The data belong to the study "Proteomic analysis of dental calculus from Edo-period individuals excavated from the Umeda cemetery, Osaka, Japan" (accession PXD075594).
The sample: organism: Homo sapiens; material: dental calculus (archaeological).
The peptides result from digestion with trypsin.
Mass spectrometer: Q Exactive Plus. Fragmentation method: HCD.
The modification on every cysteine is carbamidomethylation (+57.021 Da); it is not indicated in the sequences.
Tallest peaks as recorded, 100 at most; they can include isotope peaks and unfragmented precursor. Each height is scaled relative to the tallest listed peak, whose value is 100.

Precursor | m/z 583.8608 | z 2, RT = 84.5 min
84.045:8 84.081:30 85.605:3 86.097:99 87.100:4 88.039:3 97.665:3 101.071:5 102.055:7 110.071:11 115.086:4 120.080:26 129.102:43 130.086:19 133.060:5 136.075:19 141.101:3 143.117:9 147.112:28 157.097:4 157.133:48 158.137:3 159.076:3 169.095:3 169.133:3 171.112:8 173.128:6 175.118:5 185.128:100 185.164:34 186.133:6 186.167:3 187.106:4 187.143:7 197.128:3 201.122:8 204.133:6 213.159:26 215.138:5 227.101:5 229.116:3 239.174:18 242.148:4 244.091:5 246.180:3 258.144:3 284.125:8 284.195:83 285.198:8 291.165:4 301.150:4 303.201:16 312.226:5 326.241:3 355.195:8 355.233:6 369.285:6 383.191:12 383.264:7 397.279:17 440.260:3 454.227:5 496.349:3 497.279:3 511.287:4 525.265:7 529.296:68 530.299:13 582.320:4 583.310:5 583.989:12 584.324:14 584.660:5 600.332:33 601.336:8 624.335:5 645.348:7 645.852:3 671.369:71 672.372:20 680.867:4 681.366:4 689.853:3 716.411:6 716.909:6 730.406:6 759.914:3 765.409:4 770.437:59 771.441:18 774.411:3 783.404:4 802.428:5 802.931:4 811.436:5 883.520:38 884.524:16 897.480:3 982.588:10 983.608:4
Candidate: ALVLVAAPEGVK
ID confidence: almost certain, 99%
Mods: none; Chemical formula: C54H95N13O15; Explained intensity: 77%; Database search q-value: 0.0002; Precursor neutral mass: 1165.707 Da; Residues the ladder does not order: A1-L2, P8-E9
Peak annotations:
m/z 185.13: b2
m/z 86.10: Imm-L/I
m/z 284.20: b3
m/z 671.37: y7
m/z 529.30: y5
m/z 770.44: y8
m/z 157.13: a2
m/z 129.10: y1-H2O
m/z 883.52: y9
m/z 185.16: internal-LV-CO
m/z 600.33: y6
m/z 84.08: Imm-K-NH3
m/z 147.11: y1
m/z 213.16: internal-LV
m/z 672.37: y7 13C
m/z 130.09: y1-NH3
m/z 771.44: y8 13C
m/z 397.28: b4
m/z 303.20: y3
m/z 884.52: y9 13C
m/z 530.30: y5 13C
m/z 383.19: internal-PEGV
m/z 982.59: y10
m/z 143.12: internal-VA-CO
m/z 601.34: y6 13C
m/z 285.20: b3 13C
m/z 84.05: Imm-E-H2O
m/z 171.11: internal-VA
m/z 284.13: internal-PEG
m/z 383.26: internal-VLVA
m/z 102.06: Imm-E
m/z 369.29: a4
m/z 355.23: internal-LVAA
m/z 186.13: b2 13C
m/z 227.10: internal-PE
m/z 312.23: internal-VLV
m/z 87.10: Imm-L/I 13C
m/z 511.29: y5-H2O
m/z 157.10: internal-GV
m/z 242.15: internal-VAA
m/z 169.10: internal-AP
m/z 158.14: a2 13C
m/z 186.17: internal-LV-CO 13C
m/z 141.10: internal-AP-CO
m/z 326.24: internal-LVL
m/z 496.35: b5
m/z 246.18: y2